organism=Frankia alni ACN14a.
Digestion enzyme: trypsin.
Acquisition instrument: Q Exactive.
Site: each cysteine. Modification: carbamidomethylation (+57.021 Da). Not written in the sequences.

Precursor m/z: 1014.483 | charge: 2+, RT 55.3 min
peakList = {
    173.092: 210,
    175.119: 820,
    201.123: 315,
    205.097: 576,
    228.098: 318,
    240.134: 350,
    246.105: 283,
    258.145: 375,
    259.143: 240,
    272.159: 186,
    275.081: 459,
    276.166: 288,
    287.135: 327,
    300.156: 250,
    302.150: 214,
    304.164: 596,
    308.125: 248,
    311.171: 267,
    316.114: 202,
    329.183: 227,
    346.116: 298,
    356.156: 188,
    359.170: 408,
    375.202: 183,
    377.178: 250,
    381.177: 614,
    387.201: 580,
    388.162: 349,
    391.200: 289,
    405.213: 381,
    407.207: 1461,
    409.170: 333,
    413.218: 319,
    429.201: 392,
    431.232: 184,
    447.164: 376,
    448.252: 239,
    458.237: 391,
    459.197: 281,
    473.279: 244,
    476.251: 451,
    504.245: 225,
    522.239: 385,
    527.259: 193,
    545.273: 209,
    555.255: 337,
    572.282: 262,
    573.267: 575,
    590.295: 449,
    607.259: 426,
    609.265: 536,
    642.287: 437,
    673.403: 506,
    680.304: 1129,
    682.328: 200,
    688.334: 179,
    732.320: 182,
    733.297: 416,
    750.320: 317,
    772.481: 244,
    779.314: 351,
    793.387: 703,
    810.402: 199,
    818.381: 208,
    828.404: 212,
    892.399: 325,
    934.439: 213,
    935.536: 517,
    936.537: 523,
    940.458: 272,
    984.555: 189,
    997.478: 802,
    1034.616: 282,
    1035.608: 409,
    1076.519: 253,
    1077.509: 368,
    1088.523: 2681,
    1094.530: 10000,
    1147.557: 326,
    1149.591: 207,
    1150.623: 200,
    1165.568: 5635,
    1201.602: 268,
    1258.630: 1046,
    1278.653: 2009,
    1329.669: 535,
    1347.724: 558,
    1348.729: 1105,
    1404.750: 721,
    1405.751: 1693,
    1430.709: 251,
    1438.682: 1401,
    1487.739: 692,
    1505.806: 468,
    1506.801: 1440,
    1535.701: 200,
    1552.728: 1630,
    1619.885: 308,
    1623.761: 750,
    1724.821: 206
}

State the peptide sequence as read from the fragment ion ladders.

Since the precursor at m/z 1014.483 has charge 2+, its neutral mass is 2026.951 Da.

In the y series, reading runs from the C-terminus and begins at water plus a proton (19.018):
y1 175.119: +156.101 = R
y2 276.166: +101.047 = T
y3 407.207: +131.041 = M
y4 522.239: +115.032 = D
y5 609.265: +87.026 = S
y6 680.304: +71.039 = A
y7 793.387: +113.083 = L/I
y8 940.458: +147.071 = F
y9 997.478: +57.020 = G
y10 1094.530: +97.052 = P
y11 1165.568: +71.038 = A
y12 1278.653: +113.085 = L/I
y13 1438.682: +160.029 = C(+57.02)
y14 1552.728: +114.046 = N
y15 1623.761: +71.033 = A
y16 1724.821: +101.060 = T
Subtracting the last y ion from MH+: 303.14 = a gap that could be M(+15.99) + R

b series | from N-terminus | start H+ (1.007):
b2 205.097: +204.090 = a gap that could be F + G
b3 304.164: +99.067 = V
b4 405.213: +101.049 = T
b5 476.251: +71.038 = A
b6 590.295: +114.044 = N
b7 750.320: +160.025 = C(+57.02)
b9 934.439: +184.119 = a gap that could be A + L/I
b11 1088.523: +154.084 = a gap that could be G + P

Combined: {204.090}VTANCLAPGFLASDMTR. These steps give only the mass of each gap. L is written for L/I.

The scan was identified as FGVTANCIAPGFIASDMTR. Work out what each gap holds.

FG weighs 204.090, for the gap of 204.090.
Whole peptide: calculated 2026.960 Da, measured 2026.951.

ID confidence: 0.99
Peaks accounted for:
- 175.12: y1
- 276.17: y2
- 407.21: y3
- 522.24: y4
- 609.27: y5
- 680.30: y6
- 793.39: y7
- 940.46: y8
- 997.48: y9
- 1094.53: y10
- 1165.57: y11
- 1278.65: y12
- 1438.68: y13
- 1552.73: y14
- 1623.76: y15
- 1724.82: y16
- 205.10: b2
- 304.16: b3
- 405.21: b4
- 476.25: b5
- 590.30: b6
- 750.32: b7
- 934.44: b9
- 1088.52: b11
- 259.14: y2-NH3
- 1076.52: y10-H2O
- 1077.51: y10-NH3
- 1147.56: y11-H2O
- 1535.70: y14-NH3
- 387.20: b4-H2O
- 458.24: b5-H2O
- 572.28: b6-H2O
- 573.27: b6-NH3
- 732.32: b7-H2O
- 733.30: b7-NH3
- 448.25: a5
- 173.09: TA internal
- 201.12: VT internal
- 240.13: GVT-H2O internal
- 258.15: GVT internal
- 272.16: VTA internal
- 275.08: NC internal
- 287.14: TAN internal
- 302.15: PGF internal
- 329.18: GVTA internal
- 346.12: ANC internal
- 388.16: NCI internal
- 447.16: TANC internal
Another precursor seems to contribute: TSGYLTGPTDVYVSLAQVR [z=2] - b4 409.17, y6 673.40, y8 935.54, y12 1347.72, y13 1404.75, y14 1505.81